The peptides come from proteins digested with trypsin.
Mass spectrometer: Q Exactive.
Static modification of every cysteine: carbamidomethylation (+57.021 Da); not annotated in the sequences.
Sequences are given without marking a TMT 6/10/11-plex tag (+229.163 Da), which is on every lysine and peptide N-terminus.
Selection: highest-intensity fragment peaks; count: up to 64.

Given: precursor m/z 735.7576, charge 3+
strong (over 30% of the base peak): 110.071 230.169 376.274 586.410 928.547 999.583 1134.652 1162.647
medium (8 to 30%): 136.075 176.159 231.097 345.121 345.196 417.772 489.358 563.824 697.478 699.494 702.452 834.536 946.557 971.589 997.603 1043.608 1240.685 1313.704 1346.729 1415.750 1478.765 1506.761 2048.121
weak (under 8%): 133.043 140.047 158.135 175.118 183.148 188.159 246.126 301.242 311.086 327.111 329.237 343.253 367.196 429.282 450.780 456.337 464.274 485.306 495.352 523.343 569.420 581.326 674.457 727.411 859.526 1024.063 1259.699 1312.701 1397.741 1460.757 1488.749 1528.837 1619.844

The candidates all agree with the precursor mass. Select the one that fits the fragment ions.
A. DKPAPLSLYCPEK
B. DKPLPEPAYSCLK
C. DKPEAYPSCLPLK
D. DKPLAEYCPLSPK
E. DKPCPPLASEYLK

Option C.

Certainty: 99%
Explained peaks: 376.27 y1 | 489.36 y2 | 586.41 y3 | 699.49 y4 | 859.53 y5 | 946.56 y6 | 1043.61 y7 | 345.20 b1 | 702.45 b2 | 928.55 b4 | 999.58 b5 | 1162.65 b6 | 1259.70 b7 | 1346.73 b8 | 1506.76 b9 | 1619.84 b10 | 1488.75 b9-18 | 674.46 a2 | 971.59 a5 | 1134.65 a6 | 1478.77 a9 | 327.11 internal PSC-18 | 345.12 internal PSC | 133.04 imm C(cam) | 136.08 imm Y | 230.17 tag ion